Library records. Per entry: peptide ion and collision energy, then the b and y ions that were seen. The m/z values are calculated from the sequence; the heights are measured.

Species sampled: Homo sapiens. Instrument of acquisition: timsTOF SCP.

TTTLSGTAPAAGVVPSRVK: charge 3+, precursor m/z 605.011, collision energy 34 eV
mz[293.687] = 288 <y5++>; mz[304.150] = 231 <b3>; mz[343.221] = 285 <y6++>; mz[402.282] = 185 <y3>; mz[417.234] = 205 <b4>; mz[456.785] = 239 <y9++>;
mz[489.314] = 361 <y4>; mz[492.303] = 249 <y10++>; mz[504.266] = 251 <b5>; mz[540.830] = 999 <y11++>; mz[561.288] = 227 <b6>; mz[576.348] = 412 <y12++>;
mz[586.367] = 894 <y5>; mz[626.872] = 292 <y13++>; mz[655.383] = 322 <y14++>; mz[662.336] = 212 <b7>; mz[685.436] = 144 <y6>; mz[698.899] = 266 <y15++>;
mz[733.373] = 231 <b8>; mz[755.441] = 395 <y16++>; mz[784.426] = 183 <b17++>; mz[784.504] = 419 <y7>; mz[805.965] = 192 <y17++>; mz[841.525] = 429 <y8>;
mz[856.489] = 129 <y18++>; mz[901.463] = 56 <b10>; mz[912.562] = 290 <y9>; mz[972.500] = 134 <b11>; mz[983.600] = 192 <y10>; mz[1029.521] = 95 <b12>;
mz[1080.652] = 339 <y11>; mz[1151.690] = 266 <y12>; mz[1252.737] = 97 <y13>; mz[1396.791] = 122 <y15>

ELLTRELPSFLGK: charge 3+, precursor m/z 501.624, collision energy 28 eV
mz[243.134] = 400 <b2>; mz[317.218] = 699 <y3>; mz[324.689] = 889 <y6++>; mz[356.218] = 342 <b3>; mz[457.266] = 531 <b4>; mz[464.287] = 321 <y4>;
mz[551.319] = 500 <y5>; mz[574.327] = 699 <y10++>; mz[613.367] = 389 <b5>; mz[630.869] = 605 <y11++>; mz[648.372] = 999 <y6>; mz[650.369] = 852 <b11++>;
mz[687.411] = 468 <y12++>; mz[742.409] = 363 <b6>; mz[761.456] = 289 <y7>; mz[855.493] = 289 <b7>

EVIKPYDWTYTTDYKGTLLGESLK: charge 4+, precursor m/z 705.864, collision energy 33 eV
mz[523.316] = 999 <y10++>; mz[533.293] = 138 <y5>; mz[646.377] = 743 <y6>; mz[763.409] = 197 <y14++>; mz[844.941] = 683 <y15++>; mz[845.440] = 381 <b7>;
mz[917.530] = 394 <y9>

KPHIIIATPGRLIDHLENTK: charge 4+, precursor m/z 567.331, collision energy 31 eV
mz[476.298] = 240 <b4>; mz[491.246] = 624 <y4>; mz[696.883] = 768 <y12++>; mz[741.389] = 86 <y6>; mz[747.407] = 346 <y13++>; mz[773.503] = 999 <b7>

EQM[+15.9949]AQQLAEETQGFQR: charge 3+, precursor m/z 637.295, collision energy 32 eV
mz[258.108] = 627 <b2>; mz[303.178] = 658 <y2>; mz[405.144] = 451 <b3>; mz[450.246] = 585 <y3>; mz[476.181] = 366 <b4>; mz[507.267] = 999 <y4>;
mz[604.240] = 378 <b5>; mz[635.326] = 798 <y5>; mz[732.298] = 779 <b6>; mz[736.374] = 420 <y6>; mz[865.416] = 536 <y7>; mz[994.459] = 981 <y8>;
mz[1045.462] = 414 <b9>; mz[1065.496] = 305 <y9>; mz[1174.505] = 61 <b10>

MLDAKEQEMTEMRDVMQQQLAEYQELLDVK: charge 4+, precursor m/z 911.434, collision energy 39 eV
mz[361.208] = 983 <y3>; mz[431.196] = 456 <b4>; mz[474.292] = 500 <y4>; mz[504.274] = 706 <y8++>; mz[538.741] = 896 <b9++>; mz[587.376] = 554 <y5>;
mz[604.314] = 429 <y10++>; mz[653.786] = 690 <b11++>; mz[660.856] = 999 <y11++>; mz[688.333] = 407 <b6>; mz[716.419] = 391 <y6>; mz[719.307] = 652 <b12++>;
mz[797.357] = 451 <b13++>; mz[816.392] = 445 <b7>; mz[844.477] = 217 <y7>; mz[904.405] = 538 <b15++>; mz[945.435] = 489 <b8>; mz[969.925] = 543 <b16++>;
mz[1007.541] = 380 <y8>; mz[1033.954] = 440 <b17++>; mz[1097.984] = 543 <b18++>; mz[1136.583] = 445 <y9>; mz[1162.013] = 624 <b19++>; mz[1207.620] = 174 <y10>;
mz[1218.555] = 429 <b20++>; mz[1254.073] = 548 <b21++>; mz[1320.705] = 49 <y11>